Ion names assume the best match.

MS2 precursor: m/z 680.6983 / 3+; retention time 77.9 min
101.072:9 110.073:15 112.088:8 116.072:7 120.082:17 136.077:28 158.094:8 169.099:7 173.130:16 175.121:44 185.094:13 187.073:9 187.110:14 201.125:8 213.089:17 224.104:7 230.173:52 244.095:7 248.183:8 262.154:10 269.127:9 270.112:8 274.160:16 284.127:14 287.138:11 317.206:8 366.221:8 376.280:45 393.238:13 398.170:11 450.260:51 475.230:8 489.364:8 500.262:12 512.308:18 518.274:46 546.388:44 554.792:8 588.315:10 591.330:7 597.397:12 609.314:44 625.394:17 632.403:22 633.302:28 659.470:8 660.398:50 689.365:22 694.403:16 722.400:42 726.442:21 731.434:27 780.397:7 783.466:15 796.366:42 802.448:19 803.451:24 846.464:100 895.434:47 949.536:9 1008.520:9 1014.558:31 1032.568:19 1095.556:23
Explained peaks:
- 175.121: y1 +R
- 262.154: y2 +S
- 518.274: y4 +QQ
- 633.302: y5 +D
- 796.366: y6 +Y
- 895.434: y7 +V
- 1008.520: y8 +I
- 1095.556: y9 +S
- 393.238: b1 +(tmt)-Y
- 450.260: b2 +G
- 660.398: b4 +PI
- 731.434: b5 +A
- 846.464: b6 +D
- 1032.568: b8 +VS
- 158.094: y1-NH3
- 500.262: y4-H2O
- 1014.558: b8-H2O
- 632.403: a4
- 169.099: VS-H2O internal
- 173.130: SI-CO internal
- 187.073: AD internal
- 187.110: VS internal
- 201.125: SI internal
- 244.095: DQ internal
- 101.072: imm(Q)
- 112.088: imm(R-NH3)
- 136.077: imm(Y)
- 230.173: cleaved tag
Proposed peptide: (tmt)-YGPIADVSIVYDQQSR
Estimated confidence: confident, 99%
Could also be: none
Molecular formula: C88[13C]4H143N22[15N]O29 | Share of listed intensity explained: 56% | Bond coverage: 13 of 15

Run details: Recorded for this sample: organism: Mus musculus; material: skin; treatment: vehicle (propylene glycol, ethanol, water); time: 1 week; fraction: 4. Cleaved with trypsin. Which instrument and fragmentation? Q Exactive and HCD.